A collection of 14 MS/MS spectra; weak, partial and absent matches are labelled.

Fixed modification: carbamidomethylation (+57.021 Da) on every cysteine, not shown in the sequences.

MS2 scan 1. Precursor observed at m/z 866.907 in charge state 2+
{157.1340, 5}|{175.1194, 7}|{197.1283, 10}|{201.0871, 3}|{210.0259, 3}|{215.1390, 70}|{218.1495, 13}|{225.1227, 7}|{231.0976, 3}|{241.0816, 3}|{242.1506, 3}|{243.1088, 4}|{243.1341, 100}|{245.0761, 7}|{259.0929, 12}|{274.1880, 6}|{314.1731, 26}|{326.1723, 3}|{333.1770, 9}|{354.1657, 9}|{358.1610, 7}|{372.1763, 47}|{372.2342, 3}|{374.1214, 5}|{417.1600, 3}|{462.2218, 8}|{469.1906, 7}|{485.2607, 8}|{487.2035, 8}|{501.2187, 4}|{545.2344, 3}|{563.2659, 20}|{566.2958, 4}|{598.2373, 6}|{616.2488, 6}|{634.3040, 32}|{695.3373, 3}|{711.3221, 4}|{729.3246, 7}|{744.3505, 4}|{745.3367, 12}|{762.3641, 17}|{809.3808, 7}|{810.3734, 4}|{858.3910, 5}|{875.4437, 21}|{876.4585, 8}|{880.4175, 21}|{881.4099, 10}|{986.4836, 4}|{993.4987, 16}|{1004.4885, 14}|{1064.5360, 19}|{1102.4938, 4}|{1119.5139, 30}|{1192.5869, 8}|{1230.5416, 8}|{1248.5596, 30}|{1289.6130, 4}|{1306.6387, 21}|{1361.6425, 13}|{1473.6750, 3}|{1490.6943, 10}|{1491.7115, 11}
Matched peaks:
m/z 175.12: y1
m/z 243.13: b2
m/z 372.18: b3
m/z 501.22: b4
m/z 485.26: y4-H2O
m/z 225.12: b2-H2O
m/z 354.17: b3-H2O
m/z 215.14: a2
Top hit: LEEEEAAAEKEDRGR picked at isotope +1 (confidence 0.55)

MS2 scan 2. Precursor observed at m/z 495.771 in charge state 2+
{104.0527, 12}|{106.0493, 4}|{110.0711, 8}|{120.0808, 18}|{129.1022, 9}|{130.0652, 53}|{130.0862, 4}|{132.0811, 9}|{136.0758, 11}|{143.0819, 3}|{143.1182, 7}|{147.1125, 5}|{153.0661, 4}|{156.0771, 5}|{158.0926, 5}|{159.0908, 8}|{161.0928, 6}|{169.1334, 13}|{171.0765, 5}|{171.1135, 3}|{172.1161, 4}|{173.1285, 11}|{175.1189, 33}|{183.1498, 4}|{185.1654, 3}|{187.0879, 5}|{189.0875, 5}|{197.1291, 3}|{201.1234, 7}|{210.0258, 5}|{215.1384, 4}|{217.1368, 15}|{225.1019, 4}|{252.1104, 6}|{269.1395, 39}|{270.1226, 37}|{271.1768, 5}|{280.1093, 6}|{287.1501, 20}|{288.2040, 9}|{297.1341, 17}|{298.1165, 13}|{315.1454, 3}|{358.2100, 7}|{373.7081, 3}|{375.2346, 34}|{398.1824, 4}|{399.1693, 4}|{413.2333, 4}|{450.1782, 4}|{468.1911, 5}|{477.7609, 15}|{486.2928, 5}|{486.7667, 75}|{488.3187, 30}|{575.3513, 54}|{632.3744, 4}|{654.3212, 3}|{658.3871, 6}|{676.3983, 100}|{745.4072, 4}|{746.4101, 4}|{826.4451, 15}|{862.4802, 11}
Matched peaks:
m/z 175.12: y1
m/z 288.20: y2
m/z 375.23: y3
m/z 488.32: y4
m/z 575.35: y5
m/z 676.40: y6
m/z 862.48: y7
m/z 315.15: b2
m/z 158.09: y1-NH3
m/z 271.18: y2-NH3
m/z 358.21: y3-NH3
m/z 658.39: y6-H2O
m/z 297.13: b2-H2O
m/z 298.12: b2-NH3
m/z 398.18: b3-H2O
m/z 399.17: b3-NH3
m/z 287.15: a2
m/z 486.77: precursor-H2O++
m/z 161.09: internal TS-CO
m/z 171.08: internal TS-H2O
m/z 173.13: internal SL-CO
m/z 189.09: internal TS
m/z 201.12: internal SL
m/z 159.09: W immonium
Top hit: QWTSLSLR (confidence 0.99)
Chemical formula: C44H71N13O13
Species: Homo sapiens

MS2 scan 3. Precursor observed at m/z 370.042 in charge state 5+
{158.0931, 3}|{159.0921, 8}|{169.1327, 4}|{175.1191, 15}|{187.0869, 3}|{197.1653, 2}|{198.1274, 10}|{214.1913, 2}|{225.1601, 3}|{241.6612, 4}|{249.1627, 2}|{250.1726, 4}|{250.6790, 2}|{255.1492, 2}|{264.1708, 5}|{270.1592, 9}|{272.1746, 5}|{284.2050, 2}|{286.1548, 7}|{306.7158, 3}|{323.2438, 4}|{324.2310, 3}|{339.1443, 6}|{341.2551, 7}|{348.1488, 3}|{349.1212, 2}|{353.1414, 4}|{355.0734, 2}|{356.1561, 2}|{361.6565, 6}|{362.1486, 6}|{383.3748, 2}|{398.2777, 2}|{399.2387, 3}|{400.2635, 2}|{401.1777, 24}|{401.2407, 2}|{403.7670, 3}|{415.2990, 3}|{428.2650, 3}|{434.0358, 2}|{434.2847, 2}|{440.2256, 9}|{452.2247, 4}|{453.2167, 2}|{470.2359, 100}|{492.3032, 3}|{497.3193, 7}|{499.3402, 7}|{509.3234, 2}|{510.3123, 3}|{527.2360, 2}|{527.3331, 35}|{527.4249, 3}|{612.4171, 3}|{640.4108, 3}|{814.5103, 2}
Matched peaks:
m/z 175.12: y1
m/z 272.17: y2
m/z 400.26: y3
m/z 497.32: y4
m/z 249.16: y4++
m/z 403.77: y7++
m/z 158.09: y1-NH3
m/z 255.15: y2-NH3
Top hit: ILIRPTAFKPVLPKPR (confidence 0.90)
Chemical formula: C89H152N24O18
Species: Homo sapiens

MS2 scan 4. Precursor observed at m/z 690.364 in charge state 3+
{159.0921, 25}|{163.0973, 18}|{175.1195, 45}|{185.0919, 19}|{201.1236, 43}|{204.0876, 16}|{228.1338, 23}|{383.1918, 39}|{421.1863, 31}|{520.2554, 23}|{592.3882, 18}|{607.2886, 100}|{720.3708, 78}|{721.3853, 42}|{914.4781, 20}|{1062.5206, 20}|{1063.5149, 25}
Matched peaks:
m/z 175.12: y1
m/z 421.19: y3
m/z 520.26: y4
m/z 607.29: y5
m/z 720.37: y6
m/z 1062.52: y9
m/z 228.13: b2
m/z 201.12: internal SL
m/z 1063.51: y9 13C
Top hit: LNTSLAFFLNDLLSVMDR (confidence 0.90)
Chemical formula: C93H149N23O28S
Species: Homo sapiens

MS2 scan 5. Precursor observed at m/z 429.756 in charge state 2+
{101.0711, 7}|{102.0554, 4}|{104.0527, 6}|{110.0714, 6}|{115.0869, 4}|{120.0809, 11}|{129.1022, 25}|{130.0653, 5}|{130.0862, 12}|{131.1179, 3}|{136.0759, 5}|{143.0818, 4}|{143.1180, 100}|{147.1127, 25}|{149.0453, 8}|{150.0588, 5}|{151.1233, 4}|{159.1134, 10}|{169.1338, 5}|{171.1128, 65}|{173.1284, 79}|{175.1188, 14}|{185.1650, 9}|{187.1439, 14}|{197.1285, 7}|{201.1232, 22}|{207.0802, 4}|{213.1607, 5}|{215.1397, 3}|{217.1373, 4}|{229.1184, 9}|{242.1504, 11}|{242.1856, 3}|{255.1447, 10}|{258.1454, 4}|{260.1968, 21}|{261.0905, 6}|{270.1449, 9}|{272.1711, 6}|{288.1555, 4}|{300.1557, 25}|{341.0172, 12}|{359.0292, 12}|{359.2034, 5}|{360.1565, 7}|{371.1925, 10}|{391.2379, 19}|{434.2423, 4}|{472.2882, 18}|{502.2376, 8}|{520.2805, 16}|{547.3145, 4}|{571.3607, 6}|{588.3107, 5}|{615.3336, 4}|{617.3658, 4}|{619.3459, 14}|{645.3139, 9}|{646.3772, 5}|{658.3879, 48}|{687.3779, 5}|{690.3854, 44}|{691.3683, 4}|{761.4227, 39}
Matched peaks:
m/z 175.12: y1
m/z 272.17: y2
m/z 359.20: y3
m/z 472.29: y4
m/z 571.36: y5
m/z 658.39: y6
m/z 201.12: b2
m/z 288.16: b3
m/z 255.14: y2-NH3
m/z 270.14: b3-H2O
m/z 173.13: a2
Top hit: SLSVLSPR (confidence 0.99)
Chemical formula: C37H67N11O12
Species: Homo sapiens

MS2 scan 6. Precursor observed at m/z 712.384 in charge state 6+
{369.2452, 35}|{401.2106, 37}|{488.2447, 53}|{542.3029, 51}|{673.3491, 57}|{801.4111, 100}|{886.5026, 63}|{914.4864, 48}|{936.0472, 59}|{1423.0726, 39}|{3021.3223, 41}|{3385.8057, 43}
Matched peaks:
m/z 488.24: y4
m/z 886.50: y16++
m/z 936.05: y17++
m/z 542.30: b5
m/z 673.35: b6
m/z 801.41: b7
m/z 401.21: b7++
m/z 914.49: b8
Top hit: TVRNAMQIVGFMDHEAESVLAVVAAVLKLGNIEFKPESR (confidence 0.60)

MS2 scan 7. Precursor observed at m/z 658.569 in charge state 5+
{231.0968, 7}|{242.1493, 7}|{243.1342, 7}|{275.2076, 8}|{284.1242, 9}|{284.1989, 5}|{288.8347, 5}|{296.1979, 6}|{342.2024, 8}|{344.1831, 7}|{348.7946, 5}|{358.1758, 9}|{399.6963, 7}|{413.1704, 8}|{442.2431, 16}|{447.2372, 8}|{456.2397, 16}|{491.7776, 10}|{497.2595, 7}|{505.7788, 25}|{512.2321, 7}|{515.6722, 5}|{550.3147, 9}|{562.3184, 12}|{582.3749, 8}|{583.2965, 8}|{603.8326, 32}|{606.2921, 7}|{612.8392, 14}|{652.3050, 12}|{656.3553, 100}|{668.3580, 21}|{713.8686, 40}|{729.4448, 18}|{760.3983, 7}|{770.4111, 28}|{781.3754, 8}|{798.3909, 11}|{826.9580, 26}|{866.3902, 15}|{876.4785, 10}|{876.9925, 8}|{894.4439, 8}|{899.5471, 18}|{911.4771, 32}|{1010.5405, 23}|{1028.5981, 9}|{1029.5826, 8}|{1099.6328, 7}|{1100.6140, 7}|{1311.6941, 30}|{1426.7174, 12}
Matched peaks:
m/z 275.21: y2
m/z 582.37: y5
m/z 729.44: y6
m/z 899.55: y8
m/z 1028.60: y9
m/z 1099.63: y10
m/z 550.31: y10++
m/z 1311.69: y12
m/z 656.36: y12++
m/z 1426.72: y13
m/z 713.87: y13++
m/z 770.41: y14++
m/z 826.96: y15++
m/z 876.48: y16++
m/z 798.39: b7
m/z 399.70: b7++
m/z 911.48: b8
m/z 456.24: b8++
m/z 1010.54: b9
m/z 505.78: b9++
m/z 562.32: b10++
m/z 612.84: b11++
m/z 781.38: b7-NH3
m/z 894.44: b8-NH3
m/z 447.24: b8-H2O++
m/z 497.26: b9-NH3++
m/z 603.83: b11-H2O++
m/z 668.36: b12-H2O++
m/z 1029.58: b19-NH3++
m/z 231.10: internal TE
m/z 242.15: internal LAG
m/z 243.13: internal EL
m/z 284.12: internal PDA
m/z 284.20: internal LAV
m/z 342.20: internal ILD
m/z 344.18: internal LTE
Top hit: QQHYLAGLVLTELAVILDPDAEGLFGLHKK (confidence 0.99)
Chemical formula: C152H242N38O43
Species: Homo sapiens

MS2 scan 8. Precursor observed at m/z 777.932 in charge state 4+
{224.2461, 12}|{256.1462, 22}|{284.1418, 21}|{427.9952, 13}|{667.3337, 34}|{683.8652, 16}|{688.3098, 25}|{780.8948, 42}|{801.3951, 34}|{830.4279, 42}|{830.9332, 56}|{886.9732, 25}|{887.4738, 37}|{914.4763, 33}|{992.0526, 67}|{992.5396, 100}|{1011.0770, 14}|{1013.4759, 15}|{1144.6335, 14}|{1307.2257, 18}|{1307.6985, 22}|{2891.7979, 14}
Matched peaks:
m/z 667.33: y10++
m/z 780.89: y12++
m/z 830.43: y13++
m/z 886.97: y14++
m/z 992.05: y16++
m/z 1307.23: y21++
m/z 688.31: internal PWFEQ
m/z 801.40: internal PWFEQL
m/z 830.93: y13++ 13C
m/z 887.47: y14++ 13C
Top hit: VLPWFEQLLPLIVNLICPHRPWPDR (confidence 0.90)
Chemical formula: C149H226N38O33S
Species: Homo sapiens

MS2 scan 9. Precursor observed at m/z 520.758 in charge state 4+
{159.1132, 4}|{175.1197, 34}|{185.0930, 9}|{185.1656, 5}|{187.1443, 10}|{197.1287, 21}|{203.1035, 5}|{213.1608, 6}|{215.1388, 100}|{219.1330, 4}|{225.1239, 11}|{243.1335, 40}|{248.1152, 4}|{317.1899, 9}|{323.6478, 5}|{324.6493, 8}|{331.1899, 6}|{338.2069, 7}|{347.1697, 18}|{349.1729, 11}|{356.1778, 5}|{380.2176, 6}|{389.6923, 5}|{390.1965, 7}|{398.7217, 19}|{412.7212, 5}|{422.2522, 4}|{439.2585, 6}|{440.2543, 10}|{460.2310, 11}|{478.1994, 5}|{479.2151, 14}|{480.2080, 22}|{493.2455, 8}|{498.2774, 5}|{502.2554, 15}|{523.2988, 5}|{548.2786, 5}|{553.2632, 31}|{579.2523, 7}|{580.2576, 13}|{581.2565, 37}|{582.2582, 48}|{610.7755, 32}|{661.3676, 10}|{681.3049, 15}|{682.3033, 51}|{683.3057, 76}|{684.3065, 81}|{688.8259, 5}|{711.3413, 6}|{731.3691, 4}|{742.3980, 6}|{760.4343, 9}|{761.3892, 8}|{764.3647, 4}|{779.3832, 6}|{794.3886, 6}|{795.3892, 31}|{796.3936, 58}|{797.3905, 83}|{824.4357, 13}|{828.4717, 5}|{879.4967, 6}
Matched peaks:
m/z 175.12: y1
m/z 380.22: y6++
m/z 460.23: y7++
m/z 553.26: y9++
m/z 610.78: y10++
m/z 688.83: y12++
m/z 761.39: b7
m/z 498.28: y4-NH3
m/z 742.40: y6-NH3
m/z 248.12: b2-H2O
Top hit: QHPLLDGVDGECPFPSRR (confidence 0.90)
Chemical formula: C89H138N28O28S
Species: Homo sapiens

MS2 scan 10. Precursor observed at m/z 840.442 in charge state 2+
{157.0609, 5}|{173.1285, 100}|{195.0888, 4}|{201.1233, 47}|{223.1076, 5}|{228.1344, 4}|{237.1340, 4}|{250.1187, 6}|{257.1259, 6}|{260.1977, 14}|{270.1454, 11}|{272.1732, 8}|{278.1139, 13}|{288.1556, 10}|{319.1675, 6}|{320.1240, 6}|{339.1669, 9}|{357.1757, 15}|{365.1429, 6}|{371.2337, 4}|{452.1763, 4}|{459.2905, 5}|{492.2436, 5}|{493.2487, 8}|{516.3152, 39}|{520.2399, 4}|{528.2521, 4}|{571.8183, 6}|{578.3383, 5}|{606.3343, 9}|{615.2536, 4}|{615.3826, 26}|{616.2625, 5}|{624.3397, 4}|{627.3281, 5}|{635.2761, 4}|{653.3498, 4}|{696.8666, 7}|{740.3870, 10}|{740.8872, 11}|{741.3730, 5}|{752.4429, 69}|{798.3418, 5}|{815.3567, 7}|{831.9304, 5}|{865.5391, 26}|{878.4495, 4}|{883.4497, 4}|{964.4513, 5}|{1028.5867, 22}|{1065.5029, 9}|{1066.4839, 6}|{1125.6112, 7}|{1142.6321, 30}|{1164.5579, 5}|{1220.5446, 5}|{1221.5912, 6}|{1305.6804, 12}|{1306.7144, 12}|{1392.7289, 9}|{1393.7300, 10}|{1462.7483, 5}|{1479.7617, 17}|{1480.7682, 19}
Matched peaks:
m/z 260.20: y2
m/z 459.29: y4
m/z 516.32: y5
m/z 615.38: y6
m/z 752.44: y7
m/z 1028.59: y9
m/z 1142.63: y10
m/z 571.82: y10++
m/z 1305.68: y11
m/z 653.35: y11++
m/z 1392.73: y12
m/z 696.87: y12++
m/z 1479.76: y13
m/z 740.39: y13++
m/z 201.12: b2
m/z 288.16: b3
m/z 815.36: b7
m/z 1065.50: b9
m/z 1164.56: b10
m/z 1221.59: b11
m/z 371.23: y3-NH3
m/z 1125.61: y10-NH3
m/z 1462.75: y13-NH3
m/z 270.15: b3-H2O
m/z 357.18: b4-H2O
m/z 520.24: b5-H2O
m/z 635.28: b6-NH3
m/z 798.34: b7-NH3
m/z 173.13: a2
m/z 831.93: precursor-NH3++
m/z 228.13: internal VGA
m/z 237.13: internal HV
m/z 250.12: internal YN-CO
m/z 257.13: internal GAQ
m/z 278.11: internal YN
m/z 365.14: internal SYN
m/z 452.18: internal SSYN
m/z 740.89: y13++ 13C
m/z 1393.73: y12 13C
m/z 1480.77: y13 13C
Top hit: SLSSYNYIHVGAQLK (confidence 0.99)
Chemical formula: C76H118N20O23
Species: Homo sapiens

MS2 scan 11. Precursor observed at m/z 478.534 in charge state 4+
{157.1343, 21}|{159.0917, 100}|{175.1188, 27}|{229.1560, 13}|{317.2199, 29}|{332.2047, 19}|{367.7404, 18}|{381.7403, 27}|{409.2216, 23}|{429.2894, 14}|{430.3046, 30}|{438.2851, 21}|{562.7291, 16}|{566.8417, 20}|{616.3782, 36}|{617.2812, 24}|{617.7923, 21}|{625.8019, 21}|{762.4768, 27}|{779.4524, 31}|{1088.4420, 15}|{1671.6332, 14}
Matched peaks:
m/z 317.22: y3
m/z 430.30: y4
m/z 616.38: y5
m/z 779.45: y6
m/z 332.20: b6++
m/z 762.48: b7
m/z 381.74: b7++
m/z 438.29: b8++
m/z 566.84: b10++
m/z 159.09: W immonium
Top hit: RKHAVAVIWAYWLGLK (confidence 0.90)
Chemical formula: C94H143N25O18
Species: Homo sapiens

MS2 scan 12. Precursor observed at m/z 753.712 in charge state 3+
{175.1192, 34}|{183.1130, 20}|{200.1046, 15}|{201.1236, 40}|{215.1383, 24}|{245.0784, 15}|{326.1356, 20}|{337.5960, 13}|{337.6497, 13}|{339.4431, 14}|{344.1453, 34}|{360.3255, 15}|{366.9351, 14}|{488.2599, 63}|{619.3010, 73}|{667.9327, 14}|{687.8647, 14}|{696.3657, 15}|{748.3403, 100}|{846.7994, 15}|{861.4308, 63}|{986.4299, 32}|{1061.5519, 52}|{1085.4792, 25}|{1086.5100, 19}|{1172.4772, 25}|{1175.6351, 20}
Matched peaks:
m/z 175.12: y1
m/z 488.26: y5
m/z 619.30: y6
m/z 748.34: y7
m/z 861.43: y8
m/z 1061.55: y10
m/z 344.15: b3
m/z 986.43: b9
m/z 1085.48: b10
m/z 326.14: b3-H2O
m/z 201.12: a2
m/z 245.08: internal DE
Top hit: EVDVEGLDEVLSLLEMGNAAR (confidence 0.90)
Chemical formula: C95H159N25O36S
Species: Homo sapiens

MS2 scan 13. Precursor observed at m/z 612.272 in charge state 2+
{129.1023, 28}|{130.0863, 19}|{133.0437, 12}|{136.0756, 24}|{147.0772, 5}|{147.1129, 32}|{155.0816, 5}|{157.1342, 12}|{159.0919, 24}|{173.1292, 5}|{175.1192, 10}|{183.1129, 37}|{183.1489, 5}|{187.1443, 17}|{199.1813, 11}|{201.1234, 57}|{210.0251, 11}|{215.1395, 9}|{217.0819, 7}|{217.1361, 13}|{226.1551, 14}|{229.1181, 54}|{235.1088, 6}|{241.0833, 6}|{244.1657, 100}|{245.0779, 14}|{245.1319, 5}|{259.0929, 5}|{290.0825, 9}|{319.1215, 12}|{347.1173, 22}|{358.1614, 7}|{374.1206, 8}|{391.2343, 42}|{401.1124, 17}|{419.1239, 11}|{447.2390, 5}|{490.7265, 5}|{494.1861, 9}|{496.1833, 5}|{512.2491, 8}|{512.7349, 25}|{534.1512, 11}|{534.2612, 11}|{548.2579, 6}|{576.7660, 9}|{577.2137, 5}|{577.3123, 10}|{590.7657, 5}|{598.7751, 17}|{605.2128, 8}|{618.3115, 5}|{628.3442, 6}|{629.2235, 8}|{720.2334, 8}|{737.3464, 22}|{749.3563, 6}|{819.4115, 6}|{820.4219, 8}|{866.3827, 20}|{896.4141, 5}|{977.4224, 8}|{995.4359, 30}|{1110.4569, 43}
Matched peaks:
m/z 147.11: y1
m/z 866.38: y9
m/z 995.44: y10
m/z 1110.46: y11
m/z 229.12: b2
m/z 358.16: b3
m/z 129.10: y1-H2O
m/z 130.09: y1-NH3
m/z 977.42: y10-H2O
m/z 201.12: a2
Top hit: IDESDGTSANSK (confidence 0.90)
Chemical formula: C47H78N14O24
Species: Homo sapiens

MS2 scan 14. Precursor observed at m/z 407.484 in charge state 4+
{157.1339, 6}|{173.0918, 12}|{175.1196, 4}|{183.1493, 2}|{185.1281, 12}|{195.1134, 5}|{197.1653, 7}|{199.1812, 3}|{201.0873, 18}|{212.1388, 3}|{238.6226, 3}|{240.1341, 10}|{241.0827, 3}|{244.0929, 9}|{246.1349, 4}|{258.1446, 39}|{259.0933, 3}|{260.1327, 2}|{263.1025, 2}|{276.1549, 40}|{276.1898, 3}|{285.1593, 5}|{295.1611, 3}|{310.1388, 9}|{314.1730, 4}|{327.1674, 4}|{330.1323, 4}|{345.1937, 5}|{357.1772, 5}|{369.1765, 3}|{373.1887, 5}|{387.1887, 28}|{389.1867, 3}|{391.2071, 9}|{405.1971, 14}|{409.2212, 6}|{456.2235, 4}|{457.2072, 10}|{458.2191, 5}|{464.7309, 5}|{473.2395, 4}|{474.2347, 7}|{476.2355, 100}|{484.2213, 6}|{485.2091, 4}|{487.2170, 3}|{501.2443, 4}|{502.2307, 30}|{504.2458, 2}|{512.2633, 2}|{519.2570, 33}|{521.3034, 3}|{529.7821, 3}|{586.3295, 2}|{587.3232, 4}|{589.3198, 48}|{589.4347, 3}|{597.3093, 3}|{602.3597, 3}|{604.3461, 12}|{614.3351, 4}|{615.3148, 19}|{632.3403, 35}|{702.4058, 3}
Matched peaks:
m/z 276.15: y2
m/z 476.24: y4
m/z 238.62: y4++
m/z 589.32: y5
m/z 295.16: y5++
m/z 258.14: b3
m/z 240.13: b3-H2O
m/z 314.17: internal LEA
m/z 330.13: internal EAE
Top hit: LGSLQRALAQLEAEK (confidence 0.75); else LGSLQRALAQLAEEK (confidence 0.10)
Two adjacent residues could be the other way round.

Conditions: The biological material was derived from Homo sapiens. Conditions of this sample: strain: HEK293T; material: cells; genotype: overexpression of GFP-USF2; treatment: GFP-Trap pull-down (bait GFP-USF2); extract: GFP-Trap eluate. The proteins had been digested by trypsin. The instrument in this experiment was Orbitrap Exploris 240; ions were fragmented by HCD.